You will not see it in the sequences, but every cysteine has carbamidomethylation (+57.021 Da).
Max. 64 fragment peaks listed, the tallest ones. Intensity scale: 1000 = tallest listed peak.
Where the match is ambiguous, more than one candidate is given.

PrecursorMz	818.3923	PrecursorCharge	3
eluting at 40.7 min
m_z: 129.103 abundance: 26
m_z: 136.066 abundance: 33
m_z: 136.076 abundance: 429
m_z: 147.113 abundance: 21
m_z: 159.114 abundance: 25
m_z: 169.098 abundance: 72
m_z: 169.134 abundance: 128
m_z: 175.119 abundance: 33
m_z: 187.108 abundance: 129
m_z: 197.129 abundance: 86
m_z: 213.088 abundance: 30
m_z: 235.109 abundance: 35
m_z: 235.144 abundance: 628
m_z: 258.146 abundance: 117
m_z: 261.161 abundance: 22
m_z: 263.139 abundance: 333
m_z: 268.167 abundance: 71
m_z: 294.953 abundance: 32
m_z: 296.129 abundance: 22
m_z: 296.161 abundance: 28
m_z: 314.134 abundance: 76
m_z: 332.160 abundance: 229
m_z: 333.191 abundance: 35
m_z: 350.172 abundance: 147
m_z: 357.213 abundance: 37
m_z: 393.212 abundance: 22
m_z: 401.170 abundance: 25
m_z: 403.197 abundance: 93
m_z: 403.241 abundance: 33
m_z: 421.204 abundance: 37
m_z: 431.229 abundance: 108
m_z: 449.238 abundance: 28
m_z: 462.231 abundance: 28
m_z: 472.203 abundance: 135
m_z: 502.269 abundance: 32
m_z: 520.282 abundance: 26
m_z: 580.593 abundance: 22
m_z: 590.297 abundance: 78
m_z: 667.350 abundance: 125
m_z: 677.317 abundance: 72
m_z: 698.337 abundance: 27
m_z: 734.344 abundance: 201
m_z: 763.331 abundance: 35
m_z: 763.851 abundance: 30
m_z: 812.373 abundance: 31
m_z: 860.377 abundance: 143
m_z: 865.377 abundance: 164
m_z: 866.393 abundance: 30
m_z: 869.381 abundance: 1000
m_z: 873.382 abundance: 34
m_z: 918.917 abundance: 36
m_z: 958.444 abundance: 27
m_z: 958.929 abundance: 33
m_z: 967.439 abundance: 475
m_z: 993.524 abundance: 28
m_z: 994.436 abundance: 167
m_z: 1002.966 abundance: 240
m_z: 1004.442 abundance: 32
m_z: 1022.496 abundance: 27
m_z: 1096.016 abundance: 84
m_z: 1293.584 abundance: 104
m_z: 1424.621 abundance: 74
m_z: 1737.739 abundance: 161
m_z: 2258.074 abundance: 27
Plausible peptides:
  YVSVAPVPDTMGKEMGSQ[+0.9840]EGTRL (90%)
Elemental formula: C104H169N27O37S2
Protein: Telomerase-binding protein EST1A (SMG6, Q86US8)
Protein positions: 1153-1175
Taxon: Homo sapiens
Measured neutral mass: 2452.155 Da
Interpreted peaks:
136.076  immonium Y
159.114  int(VS-CO)
169.098  int(AP)
169.134  int(PV-CO)
187.108  int(VS)
197.129  int(PV)
213.088  int(PD)
235.144  a2+
258.146  int(KE)
263.139  b2+
314.134  int(PDT)
332.160  b3-H2O+
350.172  b3+
357.213  int(VSVA)
431.229  b4-H2O+
449.238  b4+
502.269  b5-H2O+
520.282  b5+
812.373  precursor-H2O+++
860.377  y16-H2O++
866.393  b17-H2O++
869.381  y16++
918.917  y17++
958.444  y18-H2O++
958.929  y18-NH3++
967.439  y18++
994.436  y19-NH3++
1002.966  y19++
1004.442  b19++
1096.016  y21++
1293.584  y12+
1424.621  y13+
1737.739  y16+

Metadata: The sample was prepared from Homo sapiens. Frag. method: HCD.